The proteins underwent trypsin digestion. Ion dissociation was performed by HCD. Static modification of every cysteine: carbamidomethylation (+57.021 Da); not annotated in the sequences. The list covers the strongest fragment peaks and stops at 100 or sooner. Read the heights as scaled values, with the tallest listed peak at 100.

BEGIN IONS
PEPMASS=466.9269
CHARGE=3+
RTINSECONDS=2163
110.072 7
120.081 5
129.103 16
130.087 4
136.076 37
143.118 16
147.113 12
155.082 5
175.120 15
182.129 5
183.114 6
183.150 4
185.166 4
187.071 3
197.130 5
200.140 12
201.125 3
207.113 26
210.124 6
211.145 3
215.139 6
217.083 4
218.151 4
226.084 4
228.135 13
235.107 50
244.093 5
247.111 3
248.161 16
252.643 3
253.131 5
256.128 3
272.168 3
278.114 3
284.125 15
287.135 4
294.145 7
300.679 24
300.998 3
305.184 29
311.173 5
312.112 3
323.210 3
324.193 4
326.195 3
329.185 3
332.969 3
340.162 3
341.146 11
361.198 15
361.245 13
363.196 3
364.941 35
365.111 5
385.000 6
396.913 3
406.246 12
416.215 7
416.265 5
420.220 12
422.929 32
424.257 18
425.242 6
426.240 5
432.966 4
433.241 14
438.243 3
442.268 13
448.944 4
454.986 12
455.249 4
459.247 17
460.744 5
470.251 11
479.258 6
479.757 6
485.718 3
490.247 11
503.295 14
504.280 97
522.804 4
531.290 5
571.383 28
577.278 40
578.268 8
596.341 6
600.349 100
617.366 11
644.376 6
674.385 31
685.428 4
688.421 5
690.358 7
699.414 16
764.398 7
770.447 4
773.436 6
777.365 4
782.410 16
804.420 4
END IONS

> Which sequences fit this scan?
- QVITPGEGIAQSAK (prob. 0.99)

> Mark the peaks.
y1-18 (129.103) | y1-17 (130.087) | y1 (147.113) | a2 (200.140) | y2-17 (201.125) | b2-18 (210.124) | y2 (218.151) | internal-GEG-18 (226.084) | b2 (228.135) | internal-GEG (244.093) | y5^2+ (252.643) | internal-TPG (256.128) | internal-PGE (284.125) | internal-AQS (287.135) | y3 (305.184) | b3-18 (323.210) | b3-17 (324.193) | y7-17^2+ (329.185) | internal-PGEG (341.146) | y4-17 (416.215) | b4-18 (424.257) | b4-17 (425.242) | y4 (433.241) | b4 (442.268) | y10-18^2+ (470.251) | y10^2+ (479.258) | y10^2+ 13C (479.757) | y5 (504.280) | b6 (596.341) | y6 (617.366) | y7 (674.385) | b8-18 (764.398) | b8 (782.410)

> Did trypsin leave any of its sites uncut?
None.

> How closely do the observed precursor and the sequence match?
We calculate m/z 466.9244, so the error is +5.3 ppm.

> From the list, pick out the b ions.
b2, b4, b6 and b8.